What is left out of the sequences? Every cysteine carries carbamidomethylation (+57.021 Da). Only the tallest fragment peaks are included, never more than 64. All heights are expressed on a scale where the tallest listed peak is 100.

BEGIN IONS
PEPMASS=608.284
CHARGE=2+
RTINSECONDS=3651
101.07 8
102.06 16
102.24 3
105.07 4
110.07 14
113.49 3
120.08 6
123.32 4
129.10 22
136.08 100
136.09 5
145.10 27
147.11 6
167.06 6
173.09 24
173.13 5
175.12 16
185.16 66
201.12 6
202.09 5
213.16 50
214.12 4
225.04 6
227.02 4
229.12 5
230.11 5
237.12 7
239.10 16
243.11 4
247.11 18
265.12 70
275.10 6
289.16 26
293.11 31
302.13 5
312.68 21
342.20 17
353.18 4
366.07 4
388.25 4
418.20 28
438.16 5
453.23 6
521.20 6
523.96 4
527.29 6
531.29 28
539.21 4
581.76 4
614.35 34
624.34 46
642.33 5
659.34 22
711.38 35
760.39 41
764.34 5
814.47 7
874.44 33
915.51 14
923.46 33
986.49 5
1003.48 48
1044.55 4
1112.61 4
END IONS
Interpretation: EYYTQLEGGR
Estimated confidence: very strong, 99%
PTMs: none; Chemical formula: C53H78N14O19; Protein match: Protein ELYS (Ahctf1, Q8CJF7); Location: 255-264; Observed mass: 1214.553 Da; Order taken from the database: E1-Y2
Peaks accounted for: imm Q at 101.07 | a1 at 102.06 | imm Y at 136.08 | y1 at 175.12 | int(TQ) at 230.11 | a2 at 265.12 | b2-H2O at 275.10 | y3 at 289.16 | b2 at 293.11 | y4 at 418.20 | b3-H2O at 438.16 | y8-H2O^2 at 453.23 | y5 at 531.29 | b4-H2O at 539.21 | y6-NH3 at 642.33 | y6 at 659.34 | y7 at 760.39 | y8 at 923.46
Probably mixed in: IVEYSPPSAPR, charge 2, m/z 608.32; its peaks: b2 at 213.16 | b3 at 342.20 | y5 at 527.29 | y6 at 624.34 | y7 at 711.38 | y8 at 874.44 | y9 at 1003.48

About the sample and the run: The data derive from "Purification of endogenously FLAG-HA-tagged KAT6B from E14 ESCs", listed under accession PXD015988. The sample is from Mus musculus. The sample: strain: E14 embryonic stem cells; material: nuclear extract; genotype: endogenous N-terminal FLAG-HA-tagged Kat6b; treatment: FLAG affinity purification, bait KAT6B; extract: anti-FLAG pull-down eluate, in-gel trypsin digest. For digestion, trypsin was used. The peptide ions were fragmented by HCD; the mass spectrometer was Orbitrap Fusion Lumos.